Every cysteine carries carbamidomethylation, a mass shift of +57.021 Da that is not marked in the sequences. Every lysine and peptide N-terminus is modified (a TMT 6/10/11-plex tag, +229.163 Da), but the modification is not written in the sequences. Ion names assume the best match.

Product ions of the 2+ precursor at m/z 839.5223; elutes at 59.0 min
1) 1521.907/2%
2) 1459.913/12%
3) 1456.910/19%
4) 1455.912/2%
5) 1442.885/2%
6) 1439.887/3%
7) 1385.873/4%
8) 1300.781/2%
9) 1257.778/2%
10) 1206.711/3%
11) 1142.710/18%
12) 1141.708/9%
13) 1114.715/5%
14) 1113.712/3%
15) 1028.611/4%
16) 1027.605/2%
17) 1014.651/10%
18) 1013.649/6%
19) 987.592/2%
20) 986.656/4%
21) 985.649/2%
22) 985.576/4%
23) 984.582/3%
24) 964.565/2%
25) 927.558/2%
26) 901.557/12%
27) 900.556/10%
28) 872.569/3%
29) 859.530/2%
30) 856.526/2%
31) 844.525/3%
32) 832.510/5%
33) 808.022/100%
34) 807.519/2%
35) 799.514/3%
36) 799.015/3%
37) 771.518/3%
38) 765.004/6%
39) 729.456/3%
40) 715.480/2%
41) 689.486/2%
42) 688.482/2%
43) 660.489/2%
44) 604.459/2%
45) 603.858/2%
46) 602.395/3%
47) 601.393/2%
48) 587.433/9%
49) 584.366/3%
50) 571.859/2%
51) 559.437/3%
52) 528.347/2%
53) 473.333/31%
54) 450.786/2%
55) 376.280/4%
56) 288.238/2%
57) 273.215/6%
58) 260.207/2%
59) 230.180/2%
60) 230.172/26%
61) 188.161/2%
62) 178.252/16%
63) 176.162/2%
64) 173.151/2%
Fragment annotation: 376.280 -> y1 | 473.333 -> y2 | 601.393 -> y3 | 587.433 -> b1 | 688.482 -> b2 | 964.565 -> b4 | 584.366 -> y3-NH3 | 1027.605 -> y7-CH4SO | 771.518 -> b3-CH4SO | 1013.649 -> b5-CH4SO | 1141.708 -> b6-CH4SO | 559.437 -> a1 | 660.489 -> a2 | 807.519 -> a3 | 230.172 -> tag ion
Leading candidate: KTM[Oxidation]EIQPK
Confidence in the match: 90%
PTMs: oxidation on M3
Elemental formula: C66[13C]12H135N14[15N]3O20S
Calculated mass: 1677.0104 Da
Precursor error: +11.7 ppm
Intensity explained: 26%
Protein: 60 kDa inner membrane insertion protein (Dhaf_4959, B8G0L5)
Residues: 55-62
Precursor neutral mass: 1677.030 Da
Stretches of unproven order: M3-E4

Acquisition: The sample derives from Desulfitobacterium hafniense DCB-2. Conditions of this sample: strain: DCB-2; material: cells; extract: OFF-Gel peptide fraction; fraction: 11. Protein digestion was performed with trypsin. Data were collected with HCD fragmentation on Orbitrap Fusion Lumos.